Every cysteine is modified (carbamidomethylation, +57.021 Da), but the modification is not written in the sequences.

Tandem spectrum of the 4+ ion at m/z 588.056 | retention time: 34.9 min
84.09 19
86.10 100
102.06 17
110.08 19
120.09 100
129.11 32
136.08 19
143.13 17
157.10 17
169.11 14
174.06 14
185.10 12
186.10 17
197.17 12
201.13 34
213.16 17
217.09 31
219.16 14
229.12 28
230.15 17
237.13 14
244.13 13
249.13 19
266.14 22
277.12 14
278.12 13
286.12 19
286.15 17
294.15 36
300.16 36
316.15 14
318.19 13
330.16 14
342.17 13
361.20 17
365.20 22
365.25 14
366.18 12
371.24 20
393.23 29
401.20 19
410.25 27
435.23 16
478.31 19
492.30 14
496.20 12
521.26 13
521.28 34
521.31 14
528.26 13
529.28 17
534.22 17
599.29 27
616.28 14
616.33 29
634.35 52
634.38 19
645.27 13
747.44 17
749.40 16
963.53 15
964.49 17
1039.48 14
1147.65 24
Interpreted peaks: 129.11 a2+; 157.10 b2+; 230.15 y2-CH4SO+; 277.12 y2-NH3+; 294.15 y2+; 365.20 y3+; 393.23 b4+; 521.28 b5+; 529.28 y5-CH4SO+; 634.38 b6+; 747.44 b7+; 963.53 b9+; 1039.48 y9-CH4SO+; 1147.65 b11+
Matches:
* GVVHQLITDLAVFEFSNNAM(ox)K 0.90
Modified residues: oxidation on M20
Calculated monoisotopic mass: 2348.1835 Da
Backbone bonds with an ion: 9 of 20
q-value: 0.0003
Protein's organism: Helicobacter pylori
Precursor neutral mass: 2348.195 Da
Residues whose order the peaks leave open: G1-V2, V3-H4, T8-D9, L10-A11, V12-N18, M20-K21

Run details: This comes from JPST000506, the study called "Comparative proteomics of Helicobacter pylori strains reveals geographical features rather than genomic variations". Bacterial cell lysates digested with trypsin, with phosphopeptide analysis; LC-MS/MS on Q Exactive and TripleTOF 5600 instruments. Protein cleavage by trypsin.